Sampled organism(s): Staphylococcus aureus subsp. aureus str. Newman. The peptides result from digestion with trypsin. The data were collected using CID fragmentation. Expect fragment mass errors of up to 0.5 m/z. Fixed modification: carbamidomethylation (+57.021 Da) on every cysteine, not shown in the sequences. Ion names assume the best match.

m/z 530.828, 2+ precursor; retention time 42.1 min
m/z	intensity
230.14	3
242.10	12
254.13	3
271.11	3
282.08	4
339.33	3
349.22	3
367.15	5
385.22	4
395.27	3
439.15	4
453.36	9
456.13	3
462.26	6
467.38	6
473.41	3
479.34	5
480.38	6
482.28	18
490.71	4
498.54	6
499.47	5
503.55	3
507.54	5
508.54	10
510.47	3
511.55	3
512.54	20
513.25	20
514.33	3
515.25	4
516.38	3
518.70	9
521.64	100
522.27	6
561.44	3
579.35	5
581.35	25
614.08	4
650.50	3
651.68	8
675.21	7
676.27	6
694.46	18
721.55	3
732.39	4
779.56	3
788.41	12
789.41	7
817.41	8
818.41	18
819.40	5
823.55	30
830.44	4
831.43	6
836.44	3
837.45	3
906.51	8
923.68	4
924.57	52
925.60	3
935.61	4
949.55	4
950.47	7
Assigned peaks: 521.64 = parent-18^2, 924.57 = y8, 823.55 = y7, 581.35 = y5, 482.28 = y4, 694.46 = y6, 242.10 = y4^2, 906.51 = y8-18, 480.38 = b4, 462.26 = b4-18, 367.15 = b3, 579.35 = b5, 395.27 = y3, 779.56 = b7, 349.22 = b3-18, 561.44 = b5-18, 925.60 = y8+i
ID: K(+8)TEIVSIPR(+10) [99%]
Modified residues: a heavy SILAC label on K1 and a heavy SILAC label on R9 | Theoretical neutral mass: 1059.6407 Da | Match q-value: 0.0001 | Protein: Cell envelope-related transcriptional attenuator (NWMN_2211, A0A0H3KIE3) | Location: 105-113 | Measured neutral mass: 1059.641 Da